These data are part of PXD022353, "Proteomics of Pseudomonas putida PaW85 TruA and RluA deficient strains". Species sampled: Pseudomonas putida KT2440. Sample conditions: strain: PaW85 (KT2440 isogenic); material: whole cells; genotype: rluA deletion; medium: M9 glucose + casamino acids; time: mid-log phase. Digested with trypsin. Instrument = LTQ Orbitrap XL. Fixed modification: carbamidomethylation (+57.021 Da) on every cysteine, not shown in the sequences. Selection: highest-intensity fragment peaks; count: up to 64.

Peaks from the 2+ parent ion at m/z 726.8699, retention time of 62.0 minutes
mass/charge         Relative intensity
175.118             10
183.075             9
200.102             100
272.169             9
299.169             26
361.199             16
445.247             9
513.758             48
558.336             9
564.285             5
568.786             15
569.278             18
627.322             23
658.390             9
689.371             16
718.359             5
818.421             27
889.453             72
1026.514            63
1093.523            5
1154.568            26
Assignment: AQVQHAEMLAAQR
P(correct): 0.99
Modifications: none; Monoisotopic mass: 1451.7303 Da; Mass error: -3.5 ppm; Explained intensity: 93%; Backbone bonds with an ion: 9 of 12; Protein: cysteine synthase (PP_1113, Q88NU1); Position in protein: 230-242; Stretches of unproven order: A1-Q2, A10-Q12
Ions assigned: 175.118 y1 | 445.247 y4 | 558.336 y5 | 689.371 y6 | 818.421 y7 | 889.453 y8 | 1026.514 y9 | 513.758 y9 2+ | 1154.568 y10 | 627.322 y11 2+ | 200.102 b2 | 299.169 b3 | 564.285 b5 | 568.786 y10-H2O 2+ | 569.278 y10-NH3 2+ | 183.075 b2-NH3 | 718.359 parent-NH3 2+